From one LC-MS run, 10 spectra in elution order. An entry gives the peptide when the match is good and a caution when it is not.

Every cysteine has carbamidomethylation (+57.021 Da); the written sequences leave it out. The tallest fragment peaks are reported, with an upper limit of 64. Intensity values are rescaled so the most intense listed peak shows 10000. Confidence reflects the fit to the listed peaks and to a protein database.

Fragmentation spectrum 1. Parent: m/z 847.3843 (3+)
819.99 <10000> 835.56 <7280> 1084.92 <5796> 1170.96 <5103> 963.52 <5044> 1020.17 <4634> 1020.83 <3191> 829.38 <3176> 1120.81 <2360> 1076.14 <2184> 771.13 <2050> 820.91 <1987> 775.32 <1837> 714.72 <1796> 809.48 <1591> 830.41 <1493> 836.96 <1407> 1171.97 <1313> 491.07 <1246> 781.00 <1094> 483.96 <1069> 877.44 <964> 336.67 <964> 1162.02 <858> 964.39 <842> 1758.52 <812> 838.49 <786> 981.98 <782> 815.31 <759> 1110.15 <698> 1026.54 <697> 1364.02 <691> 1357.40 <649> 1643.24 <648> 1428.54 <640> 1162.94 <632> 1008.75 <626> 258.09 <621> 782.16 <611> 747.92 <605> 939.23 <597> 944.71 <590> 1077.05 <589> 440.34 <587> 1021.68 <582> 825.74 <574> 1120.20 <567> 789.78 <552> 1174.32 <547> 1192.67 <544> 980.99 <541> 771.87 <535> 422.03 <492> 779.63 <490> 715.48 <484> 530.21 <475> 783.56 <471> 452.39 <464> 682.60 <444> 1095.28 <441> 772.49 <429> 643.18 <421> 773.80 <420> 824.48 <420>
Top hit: QATAENGDIVIAM[Oxidation]TDDDEATCKR
Estimated confidence: very high
Competing matches: n/a
Bond coverage: 12 of 22; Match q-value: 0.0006; Protein match: LexA repressor (lexA, A0A2T5IKB2); Position in protein: 145-167; Precursor neutral mass: 2539.131 Da
Assigned peaks:
440.34: y7++
1357.40: y11
1428.54: y12
714.72: y12++
771.13: y13++
877.44: y15++
963.52: y17++
1020.17: y18++
1084.92: y19++
1120.81: y20++
1170.96: y21++
781.00: y21+++
336.67: b7++
773.80: b15++
1076.14: y19-H2O++
1162.02: y21-H2O++

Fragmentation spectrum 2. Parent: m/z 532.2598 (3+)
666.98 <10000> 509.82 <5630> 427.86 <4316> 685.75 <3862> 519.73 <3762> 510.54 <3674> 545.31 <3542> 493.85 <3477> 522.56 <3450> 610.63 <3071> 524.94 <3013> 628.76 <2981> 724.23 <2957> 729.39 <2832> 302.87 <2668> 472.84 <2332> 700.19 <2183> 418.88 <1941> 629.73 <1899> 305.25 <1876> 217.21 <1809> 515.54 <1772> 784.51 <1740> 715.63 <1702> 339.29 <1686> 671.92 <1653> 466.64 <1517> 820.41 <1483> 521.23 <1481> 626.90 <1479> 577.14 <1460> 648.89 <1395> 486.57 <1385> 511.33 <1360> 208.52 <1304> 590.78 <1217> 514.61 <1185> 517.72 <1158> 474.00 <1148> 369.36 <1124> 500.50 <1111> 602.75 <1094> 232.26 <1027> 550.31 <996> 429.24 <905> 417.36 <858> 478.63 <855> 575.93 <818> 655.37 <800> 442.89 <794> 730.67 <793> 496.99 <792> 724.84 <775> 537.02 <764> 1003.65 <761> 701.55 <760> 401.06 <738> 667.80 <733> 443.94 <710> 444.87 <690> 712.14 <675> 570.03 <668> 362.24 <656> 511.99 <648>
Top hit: FDENACVIIRDDK
Estimated confidence: moderate
Competing matches: n/a
Precursor neutral mass: 1593.758 Da
Assigned peaks:
509.82: y8++
545.31: y9++
602.75: y10++
666.98: y11++
577.14: b5
369.36: b6++
418.88: b7++

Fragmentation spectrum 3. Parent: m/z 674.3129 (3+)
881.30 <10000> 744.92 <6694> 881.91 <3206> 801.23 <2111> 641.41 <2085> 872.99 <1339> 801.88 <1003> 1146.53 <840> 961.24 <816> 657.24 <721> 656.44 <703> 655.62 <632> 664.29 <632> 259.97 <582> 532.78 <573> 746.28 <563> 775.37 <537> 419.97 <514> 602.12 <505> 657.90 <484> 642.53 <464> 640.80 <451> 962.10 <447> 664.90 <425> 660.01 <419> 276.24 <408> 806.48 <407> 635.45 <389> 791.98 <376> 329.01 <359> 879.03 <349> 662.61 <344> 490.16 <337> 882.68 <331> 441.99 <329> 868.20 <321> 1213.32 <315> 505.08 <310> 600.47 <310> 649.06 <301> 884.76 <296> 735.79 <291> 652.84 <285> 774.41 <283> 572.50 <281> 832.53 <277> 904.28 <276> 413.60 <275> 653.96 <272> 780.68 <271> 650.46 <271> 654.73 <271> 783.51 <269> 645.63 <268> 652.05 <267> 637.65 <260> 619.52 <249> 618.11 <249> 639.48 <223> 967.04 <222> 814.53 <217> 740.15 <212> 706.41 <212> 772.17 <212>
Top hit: VCCLPSNDRFGPLNDEK
Estimated confidence: very high
Competing matches: n/a
Bond coverage: 8 of 16; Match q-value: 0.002; Protein match: UPF0251 protein C8U37_10850 (C8U37_10850, A0A2T5IL03); Position in protein: 10-26; Precursor neutral mass: 2019.917 Da
Assigned peaks:
505.08: y4
618.11: y5
772.17: y7
652.84: y11++
744.92: y13++
801.23: y14++
881.30: y15++
961.24: y16++
641.41: y16+++
259.97: b2
419.97: b3

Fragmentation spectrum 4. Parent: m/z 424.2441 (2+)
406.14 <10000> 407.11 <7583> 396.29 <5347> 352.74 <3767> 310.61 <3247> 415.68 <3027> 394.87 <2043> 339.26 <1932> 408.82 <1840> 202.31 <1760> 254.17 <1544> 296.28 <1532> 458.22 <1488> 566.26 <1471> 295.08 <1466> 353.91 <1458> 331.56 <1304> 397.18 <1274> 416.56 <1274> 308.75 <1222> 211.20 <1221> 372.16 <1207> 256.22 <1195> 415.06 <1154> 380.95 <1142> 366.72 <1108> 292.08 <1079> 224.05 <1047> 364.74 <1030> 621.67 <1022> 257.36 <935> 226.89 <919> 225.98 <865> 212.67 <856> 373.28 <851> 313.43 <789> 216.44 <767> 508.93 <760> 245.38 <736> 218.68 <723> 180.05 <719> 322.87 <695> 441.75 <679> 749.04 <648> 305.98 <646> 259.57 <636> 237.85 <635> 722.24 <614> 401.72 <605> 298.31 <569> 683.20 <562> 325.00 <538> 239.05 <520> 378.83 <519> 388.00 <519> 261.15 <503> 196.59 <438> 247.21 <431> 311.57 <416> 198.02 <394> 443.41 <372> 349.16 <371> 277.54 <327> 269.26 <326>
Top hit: unidentified
Precursor neutral mass: 846.474 Da

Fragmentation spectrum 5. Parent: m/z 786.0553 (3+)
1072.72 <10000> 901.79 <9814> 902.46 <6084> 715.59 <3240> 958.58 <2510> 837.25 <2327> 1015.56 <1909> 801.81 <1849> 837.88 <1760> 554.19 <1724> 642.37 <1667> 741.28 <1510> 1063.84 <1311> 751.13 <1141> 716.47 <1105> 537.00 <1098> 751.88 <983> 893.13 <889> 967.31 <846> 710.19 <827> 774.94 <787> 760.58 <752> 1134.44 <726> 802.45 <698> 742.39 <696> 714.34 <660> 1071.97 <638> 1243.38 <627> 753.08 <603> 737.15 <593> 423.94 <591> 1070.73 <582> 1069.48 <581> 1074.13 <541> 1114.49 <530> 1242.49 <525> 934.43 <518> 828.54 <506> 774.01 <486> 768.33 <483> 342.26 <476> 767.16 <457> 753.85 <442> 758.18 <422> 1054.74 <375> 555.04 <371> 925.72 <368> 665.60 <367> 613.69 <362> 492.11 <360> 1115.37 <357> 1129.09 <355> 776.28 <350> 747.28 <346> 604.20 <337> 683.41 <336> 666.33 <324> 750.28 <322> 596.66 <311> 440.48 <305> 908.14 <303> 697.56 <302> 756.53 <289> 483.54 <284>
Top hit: VLNNIEATAFGNDSDVKETYR
Estimated confidence: very high
Competing matches: n/a
Bond coverage: 9 of 20; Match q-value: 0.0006; Protein match: Uncharacterized protein (C8U37_10634, A0A2T5IM57); Position in protein: 84-104; Precursor neutral mass: 2355.144 Da
Assigned peaks:
642.37: y11++
751.13: y13++
801.81: y14++
837.88: y15++
901.79: y16++
958.58: y17++
1015.56: y18++
1072.72: y19++
1129.09: y20++
554.19: b5
683.41: b6
893.13: y16-H2O++
666.33: b6-NH3
715.59: y19+++ or y12++
1063.84: y19-H2O++ or y19-NH3++
555.04: b5 iso1

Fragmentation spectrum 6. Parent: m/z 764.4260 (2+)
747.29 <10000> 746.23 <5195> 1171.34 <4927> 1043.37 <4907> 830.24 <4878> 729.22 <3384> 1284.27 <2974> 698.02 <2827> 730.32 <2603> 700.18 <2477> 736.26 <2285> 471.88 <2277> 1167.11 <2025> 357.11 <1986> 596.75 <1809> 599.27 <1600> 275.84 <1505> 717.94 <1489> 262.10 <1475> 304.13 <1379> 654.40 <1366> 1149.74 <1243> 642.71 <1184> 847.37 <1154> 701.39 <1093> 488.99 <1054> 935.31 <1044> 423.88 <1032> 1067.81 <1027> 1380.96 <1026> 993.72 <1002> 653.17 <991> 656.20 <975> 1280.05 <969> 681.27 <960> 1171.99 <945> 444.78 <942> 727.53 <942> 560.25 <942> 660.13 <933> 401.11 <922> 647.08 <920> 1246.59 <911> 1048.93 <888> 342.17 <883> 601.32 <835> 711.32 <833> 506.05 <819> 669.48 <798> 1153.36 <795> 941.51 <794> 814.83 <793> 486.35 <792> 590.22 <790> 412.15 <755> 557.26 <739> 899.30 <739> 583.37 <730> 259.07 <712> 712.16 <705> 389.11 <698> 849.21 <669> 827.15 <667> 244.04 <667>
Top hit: NEIQNVELQVITK
Estimated confidence: very high
Competing matches: n/a
Bond coverage: 6 of 12; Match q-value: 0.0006; Protein match: Large ribosomal subunit protein bL25 (rplY, A0A2T5IE17); Position in protein: 83-95; Precursor neutral mass: 1526.837 Da
Assigned peaks:
830.24: y7
1043.37: y9
1171.34: y10
642.71: y11++
244.04: b2
357.11: b3
599.27: b5
698.02: b6
827.15: b7
1153.36: y10-H2O

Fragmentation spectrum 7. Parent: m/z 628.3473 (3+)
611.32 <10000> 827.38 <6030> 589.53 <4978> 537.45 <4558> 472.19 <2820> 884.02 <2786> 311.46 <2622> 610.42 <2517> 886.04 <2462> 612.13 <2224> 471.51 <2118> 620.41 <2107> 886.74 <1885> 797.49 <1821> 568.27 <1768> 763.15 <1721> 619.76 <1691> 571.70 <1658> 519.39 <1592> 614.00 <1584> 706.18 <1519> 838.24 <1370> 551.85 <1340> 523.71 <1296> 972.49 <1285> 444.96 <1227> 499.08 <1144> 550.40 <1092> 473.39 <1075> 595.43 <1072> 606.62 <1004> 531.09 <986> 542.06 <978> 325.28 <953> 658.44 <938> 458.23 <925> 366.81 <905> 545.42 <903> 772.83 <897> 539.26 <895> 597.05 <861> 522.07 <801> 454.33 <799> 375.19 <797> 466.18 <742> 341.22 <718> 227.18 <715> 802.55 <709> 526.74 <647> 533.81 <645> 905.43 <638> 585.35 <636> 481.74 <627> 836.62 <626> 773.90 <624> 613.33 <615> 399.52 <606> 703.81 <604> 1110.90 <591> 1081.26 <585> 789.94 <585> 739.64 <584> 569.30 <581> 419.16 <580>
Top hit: no peptide assigned
Precursor neutral mass: 1882.020 Da

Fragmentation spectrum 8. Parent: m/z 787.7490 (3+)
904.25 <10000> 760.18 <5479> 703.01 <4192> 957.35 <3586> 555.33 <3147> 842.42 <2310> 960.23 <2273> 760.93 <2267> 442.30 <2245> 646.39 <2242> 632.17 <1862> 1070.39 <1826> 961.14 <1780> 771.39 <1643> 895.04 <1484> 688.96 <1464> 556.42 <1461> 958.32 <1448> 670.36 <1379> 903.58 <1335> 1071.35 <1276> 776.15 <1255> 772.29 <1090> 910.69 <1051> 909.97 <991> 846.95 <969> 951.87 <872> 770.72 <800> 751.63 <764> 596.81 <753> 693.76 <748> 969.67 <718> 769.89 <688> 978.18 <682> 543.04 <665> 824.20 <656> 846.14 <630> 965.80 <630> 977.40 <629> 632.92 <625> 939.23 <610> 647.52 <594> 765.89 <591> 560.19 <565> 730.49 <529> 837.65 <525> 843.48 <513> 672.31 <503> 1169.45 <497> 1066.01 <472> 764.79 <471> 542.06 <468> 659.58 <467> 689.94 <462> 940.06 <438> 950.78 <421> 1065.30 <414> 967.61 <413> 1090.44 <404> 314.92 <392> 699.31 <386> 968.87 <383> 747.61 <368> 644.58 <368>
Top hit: unassigned
Precursor neutral mass: 2360.225 Da

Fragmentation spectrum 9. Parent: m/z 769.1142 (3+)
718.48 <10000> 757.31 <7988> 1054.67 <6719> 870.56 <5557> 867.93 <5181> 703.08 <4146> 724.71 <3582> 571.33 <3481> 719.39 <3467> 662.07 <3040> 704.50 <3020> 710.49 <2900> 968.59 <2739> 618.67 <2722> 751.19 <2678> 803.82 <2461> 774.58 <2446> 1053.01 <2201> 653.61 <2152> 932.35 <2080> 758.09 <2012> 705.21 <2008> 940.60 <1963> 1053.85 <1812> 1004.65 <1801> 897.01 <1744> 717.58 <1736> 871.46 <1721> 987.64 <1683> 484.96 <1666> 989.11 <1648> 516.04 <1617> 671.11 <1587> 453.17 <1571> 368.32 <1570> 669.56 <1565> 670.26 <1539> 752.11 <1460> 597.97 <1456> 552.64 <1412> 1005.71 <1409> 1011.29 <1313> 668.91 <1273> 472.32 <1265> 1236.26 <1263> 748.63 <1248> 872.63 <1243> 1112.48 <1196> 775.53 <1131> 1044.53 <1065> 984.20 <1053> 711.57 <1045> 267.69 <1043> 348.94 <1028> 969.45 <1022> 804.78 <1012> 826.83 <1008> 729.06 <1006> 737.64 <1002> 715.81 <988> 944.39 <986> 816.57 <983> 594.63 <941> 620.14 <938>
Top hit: VVVAKPGAVM[Oxidation]PSGLIIWPGELR
Estimated confidence: high
Competing matches: n/a
Bond coverage: 7 of 21; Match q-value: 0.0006; Protein match: tRNA-binding protein (C8U37_10147, A0A2T5IQW1); Position in protein: 143-164; Precursor neutral mass: 2304.321 Da
Assigned peaks:
571.33: y5
757.31: y6
870.56: y7
669.56: y12++
1004.65: y19++
670.26: y19+++
703.08: y20+++
968.59: b10
484.96: b10++
662.07: b14++
718.48: b15++
867.93: b17++
704.50: b8-H2O
871.46: y7 iso1
969.45: b10 iso1

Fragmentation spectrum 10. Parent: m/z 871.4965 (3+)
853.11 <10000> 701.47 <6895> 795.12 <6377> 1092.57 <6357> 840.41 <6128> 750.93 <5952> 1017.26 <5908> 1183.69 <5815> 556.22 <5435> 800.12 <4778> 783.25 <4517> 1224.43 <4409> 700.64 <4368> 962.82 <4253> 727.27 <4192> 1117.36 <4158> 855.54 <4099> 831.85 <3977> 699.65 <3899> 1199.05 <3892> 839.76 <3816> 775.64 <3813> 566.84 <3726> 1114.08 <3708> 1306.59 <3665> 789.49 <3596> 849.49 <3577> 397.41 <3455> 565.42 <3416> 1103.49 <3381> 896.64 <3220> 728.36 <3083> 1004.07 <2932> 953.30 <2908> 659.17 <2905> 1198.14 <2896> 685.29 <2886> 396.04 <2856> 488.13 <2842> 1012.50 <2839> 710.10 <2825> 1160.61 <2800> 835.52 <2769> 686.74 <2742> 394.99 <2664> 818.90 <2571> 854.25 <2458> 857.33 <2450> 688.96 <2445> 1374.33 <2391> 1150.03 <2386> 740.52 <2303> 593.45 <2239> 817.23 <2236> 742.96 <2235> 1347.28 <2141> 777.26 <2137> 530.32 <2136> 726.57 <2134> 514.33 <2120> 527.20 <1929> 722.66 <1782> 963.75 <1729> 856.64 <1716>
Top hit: not identified
Precursor neutral mass: 2611.468 Da

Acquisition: The sample was prepared from Trichococcus patagoniensis. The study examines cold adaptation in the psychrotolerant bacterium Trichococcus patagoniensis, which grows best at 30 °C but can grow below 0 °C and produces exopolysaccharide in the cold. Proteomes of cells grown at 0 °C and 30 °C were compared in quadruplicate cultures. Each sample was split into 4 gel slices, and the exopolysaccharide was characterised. Cells lysed by French press; 40 µg protein run briefly on SDS gel, Coomassie stained, reduced and carbamidomethylated, cut into 4 slices, in-gel trypsin digestion; nanoLC–LTQ-Orbitrap XL MS/MS. Conditions of this sample: strain: DSM 18806T; material: cells; treatment: growth at 0 °C; extract: French press lysate, in-gel tryptic digest; fraction: gel slice d. The proteins were cleaved with trypsin. Peptides were fragmented with CID. The fragment scans are low resolution (about ±0.5 m/z).